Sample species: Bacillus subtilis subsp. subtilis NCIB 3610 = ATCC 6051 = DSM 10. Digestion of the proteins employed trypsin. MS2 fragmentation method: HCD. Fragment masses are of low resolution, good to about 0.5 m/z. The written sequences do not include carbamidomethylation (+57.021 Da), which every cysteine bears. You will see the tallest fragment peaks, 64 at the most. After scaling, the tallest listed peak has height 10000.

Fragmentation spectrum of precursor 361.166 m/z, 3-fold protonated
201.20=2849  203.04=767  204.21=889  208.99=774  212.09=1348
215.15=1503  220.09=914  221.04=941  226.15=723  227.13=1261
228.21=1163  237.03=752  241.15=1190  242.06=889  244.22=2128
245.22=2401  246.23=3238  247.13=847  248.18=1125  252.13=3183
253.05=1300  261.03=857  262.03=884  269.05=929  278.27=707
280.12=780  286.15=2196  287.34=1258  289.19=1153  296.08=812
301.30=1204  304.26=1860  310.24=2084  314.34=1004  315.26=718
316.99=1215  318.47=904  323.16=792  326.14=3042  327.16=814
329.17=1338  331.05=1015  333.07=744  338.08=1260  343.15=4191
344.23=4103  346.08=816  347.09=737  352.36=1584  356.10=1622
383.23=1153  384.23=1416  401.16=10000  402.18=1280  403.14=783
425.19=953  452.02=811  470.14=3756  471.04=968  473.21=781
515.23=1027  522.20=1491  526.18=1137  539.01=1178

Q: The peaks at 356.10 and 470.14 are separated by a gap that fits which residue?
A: The gap comes to 114.04. The residue that fits is asparagine (N), residue mass 114.04.

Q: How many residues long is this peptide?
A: It has 9 residues.

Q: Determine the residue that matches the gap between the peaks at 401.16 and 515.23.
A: Delta = 114.07; match: asparagine (N) (residue mass 114.04).

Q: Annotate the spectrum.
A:
* 304.26 = y2
* 356.10 = b3
* 401.16 = y3
* 402.18 = y3 M+1
* 470.14 = b4
* 471.04 = b4 M+1
* 515.23 = y4

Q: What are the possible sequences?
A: SMHNPNPER
Assignment confidence: very high
Close rivals: none

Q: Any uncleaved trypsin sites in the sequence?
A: Missed sites: 0.